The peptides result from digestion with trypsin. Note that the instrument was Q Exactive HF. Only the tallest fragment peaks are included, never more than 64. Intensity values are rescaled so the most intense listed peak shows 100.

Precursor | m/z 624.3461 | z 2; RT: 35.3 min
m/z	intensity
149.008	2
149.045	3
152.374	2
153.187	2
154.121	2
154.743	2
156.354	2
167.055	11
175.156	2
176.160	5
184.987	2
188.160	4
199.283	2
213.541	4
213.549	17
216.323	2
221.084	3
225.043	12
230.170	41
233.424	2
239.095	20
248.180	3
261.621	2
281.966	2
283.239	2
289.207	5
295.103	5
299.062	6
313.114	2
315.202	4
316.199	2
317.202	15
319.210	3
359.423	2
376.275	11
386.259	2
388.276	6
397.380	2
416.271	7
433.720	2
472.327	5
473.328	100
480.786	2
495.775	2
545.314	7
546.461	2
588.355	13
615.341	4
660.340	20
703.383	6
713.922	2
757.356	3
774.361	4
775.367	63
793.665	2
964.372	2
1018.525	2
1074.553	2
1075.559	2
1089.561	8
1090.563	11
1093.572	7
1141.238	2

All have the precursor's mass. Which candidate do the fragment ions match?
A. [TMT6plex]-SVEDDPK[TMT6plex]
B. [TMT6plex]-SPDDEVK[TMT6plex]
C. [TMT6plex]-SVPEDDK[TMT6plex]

Candidate A. The number of matched b and y ions is 9 for A, 2 for B and 3 for C.

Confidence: 99%
Marked peaks: 376.28 [y1 +K[TMT6plex]], 473.33 [y2 +P], 588.36 [y3 +D], 703.38 [y4 +D], 317.20 [b1 +[TMT6plex]-S], 416.27 [b2 +V], 545.31 [b3 +E], 660.34 [b4 +D], 775.37 [b5 +D], 757.36 [b5-H2O], 289.21 [a1], 388.28 [a2], 615.34 [parent-H2O++], 230.17 [cleaved tag]